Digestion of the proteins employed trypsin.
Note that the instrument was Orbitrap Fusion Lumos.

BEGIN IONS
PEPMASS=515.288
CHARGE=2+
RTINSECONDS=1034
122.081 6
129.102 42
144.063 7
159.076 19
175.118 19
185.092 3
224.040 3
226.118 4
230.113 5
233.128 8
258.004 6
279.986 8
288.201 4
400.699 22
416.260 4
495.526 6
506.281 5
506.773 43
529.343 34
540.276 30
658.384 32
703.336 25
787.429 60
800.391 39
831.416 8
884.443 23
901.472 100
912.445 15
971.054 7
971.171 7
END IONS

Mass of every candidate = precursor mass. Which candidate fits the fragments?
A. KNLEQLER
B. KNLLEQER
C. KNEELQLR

C, i.e. KNEELQLR. b and y ions matched in the spectrum: 3 for A, 3 for B and 7 for C.

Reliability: high, 99%
Ions assigned: 175.118 is y1 | 226.118 is b2-17 | 288.201 is y2 | 416.260 is y3 | 506.281 is p-18^2 | 506.773 is p-17^2 | 529.343 is y4 | 658.384 is y5 | 787.429 is y6 | 884.443 is y7-17 | 901.472 is y7
Likely co-fragmented peptide: TGAPYYTTR/2 at m/z 515.25, with 159.076 is b2 | 230.113 is b3 | 540.276 is y4 | 703.336 is y5 | 800.391 is y6